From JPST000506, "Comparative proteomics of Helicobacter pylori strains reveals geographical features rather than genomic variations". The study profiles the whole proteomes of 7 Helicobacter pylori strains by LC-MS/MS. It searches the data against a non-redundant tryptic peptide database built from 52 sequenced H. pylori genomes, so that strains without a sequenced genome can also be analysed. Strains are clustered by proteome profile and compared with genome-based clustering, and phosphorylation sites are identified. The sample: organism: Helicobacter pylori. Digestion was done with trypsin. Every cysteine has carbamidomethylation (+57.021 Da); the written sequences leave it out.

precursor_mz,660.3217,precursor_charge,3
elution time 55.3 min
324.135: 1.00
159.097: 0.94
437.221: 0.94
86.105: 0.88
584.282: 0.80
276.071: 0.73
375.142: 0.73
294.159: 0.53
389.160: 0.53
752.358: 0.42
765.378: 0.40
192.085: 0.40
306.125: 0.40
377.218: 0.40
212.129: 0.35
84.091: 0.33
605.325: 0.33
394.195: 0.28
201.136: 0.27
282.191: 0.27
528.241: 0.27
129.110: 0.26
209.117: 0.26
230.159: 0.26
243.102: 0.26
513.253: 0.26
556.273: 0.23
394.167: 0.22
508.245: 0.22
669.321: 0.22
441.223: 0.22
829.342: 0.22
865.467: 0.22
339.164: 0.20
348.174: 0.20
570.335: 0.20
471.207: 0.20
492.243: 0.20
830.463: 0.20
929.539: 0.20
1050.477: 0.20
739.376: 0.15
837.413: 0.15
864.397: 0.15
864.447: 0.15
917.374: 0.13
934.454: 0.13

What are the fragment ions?
294.159 [y2], 306.125 [b3-H2O], 324.135 [b3], 375.142 [int(VCD)], 377.218 [y3-CH4SO], 437.221 [b4], 441.223 [y3], 513.253 [int(HDLF)], 584.282 [b5], 669.321 [y5], 752.358 [b7], 765.378 [y6-CH4SO], 829.342 [y6], 864.447 [y7-CH4SO], 865.467 [b8]

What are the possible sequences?
  AHDLFPALWVCDLFM[Oxidation]K (prob. 0.99)

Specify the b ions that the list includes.
b3, b4, b5, b7 and b8.

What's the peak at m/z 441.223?
You are looking at y3 at m/z 441.223, which corresponds to the last 3 residues (FMK), charge 1+.

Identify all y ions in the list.
y2, y3, y5 and y6.

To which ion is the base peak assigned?
The signal at m/z 324.135 corresponds to b3, namely the first 3 residues (AHD), charge 1+.